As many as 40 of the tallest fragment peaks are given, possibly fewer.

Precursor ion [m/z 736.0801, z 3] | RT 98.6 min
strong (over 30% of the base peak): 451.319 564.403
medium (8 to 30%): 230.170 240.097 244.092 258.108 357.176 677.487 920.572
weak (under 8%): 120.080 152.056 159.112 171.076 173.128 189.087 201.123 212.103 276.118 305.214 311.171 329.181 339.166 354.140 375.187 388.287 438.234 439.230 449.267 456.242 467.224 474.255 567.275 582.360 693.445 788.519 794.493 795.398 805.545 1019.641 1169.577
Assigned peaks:
| m/z | ion |
|---|---|
| 171.076 | b(2)-H2O |
| 173.128 | internal TV-CO |
| 189.087 | b(2) |
| 201.123 | internal TV |
| 244.092 | internal DQ |
| 258.108 | b(3)-H2O |
| 276.118 | b(3) |
| 305.214 | cleaved tag |
| 311.171 | internal QTV-H2O |
| 329.181 | internal QTV |
| 357.176 | b(4)-H2O |
| 375.187 | b(4) |
| 451.319 | y(1) |
| 456.242 | b(5)-H2O |
| 474.255 | b(5) |
| 564.403 | y(2) |
| 677.487 | y(3) |
| 788.519 | y(4)-NH3 |
| 805.545 | y(4) |
| 920.572 | y(5) |
| 1019.641 | y(6) |
| 1169.577 | b(12)-H2O |
Sequences that fit:
* STSVVEQGGIQTVDQLIK(tmtpro), high
Mods: a TMTpro tag on K18
Formula: C89[13C]7H165N23[15N]2O33
Calculated monoisotopic mass: 2205.2177 Da
Mass error: +0.3 ppm
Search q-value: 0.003
Protein match: Programmed cell death 6-interacting protein (Pdcd6ip, Q9WU78)
Neutral mass: 2205.218 Da

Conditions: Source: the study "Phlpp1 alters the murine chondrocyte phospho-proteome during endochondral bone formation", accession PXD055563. The sample derives from Mus musculus. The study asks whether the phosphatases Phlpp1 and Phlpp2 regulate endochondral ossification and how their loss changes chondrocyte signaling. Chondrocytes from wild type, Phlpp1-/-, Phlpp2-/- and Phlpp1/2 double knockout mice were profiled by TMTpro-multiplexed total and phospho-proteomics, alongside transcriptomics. Recorded for this sample: material: chondrocytes; extract: phosphopeptide enriched (Fe-NTA); fraction: 08. The peptides come from proteins digested with trypsin. The data come from Orbitrap Fusion Lumos.